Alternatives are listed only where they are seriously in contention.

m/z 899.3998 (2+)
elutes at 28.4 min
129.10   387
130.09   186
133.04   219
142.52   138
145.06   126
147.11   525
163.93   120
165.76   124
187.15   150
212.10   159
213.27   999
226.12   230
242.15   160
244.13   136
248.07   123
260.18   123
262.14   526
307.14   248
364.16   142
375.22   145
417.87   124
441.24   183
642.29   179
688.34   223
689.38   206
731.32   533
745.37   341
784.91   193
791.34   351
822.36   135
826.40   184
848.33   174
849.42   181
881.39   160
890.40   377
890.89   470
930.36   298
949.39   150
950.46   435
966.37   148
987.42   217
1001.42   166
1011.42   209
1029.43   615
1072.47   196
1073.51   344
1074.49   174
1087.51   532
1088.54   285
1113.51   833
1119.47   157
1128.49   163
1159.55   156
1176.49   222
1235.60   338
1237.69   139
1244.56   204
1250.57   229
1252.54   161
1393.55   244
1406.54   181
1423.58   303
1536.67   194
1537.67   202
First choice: SGSNW[Oxidation]YHTC[Carbamidomethyl]GGSLIDK (leaning)
Fragment assignments: {"147.11": "y1", "262.14": "y2", "375.22": "y3", "689.38": "y7", "849.42": "y8", "950.46": "y9", "1087.51": "y10", "1250.57": "y11", "145.06": "b2", "848.33": "b7", "949.39": "b8", "1423.58": "b13", "1536.67": "b14", "129.10": "y1-H2O", "130.09": "y1-NH3", "244.13": "y2-H2O", "1406.54": "b13-NH3", "890.40": "precursor-H2O++", "890.89": "precursor-NH3++", "133.04": "immonium C(cam)", "1537.67": "b14 isotope"}

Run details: Species sampled: Danio rerio. Experimental condition: material: gastrointestinal tract. Digestion enzyme: trypsin. Mass spectrometer Q Exactive HF, fragmentation HCD.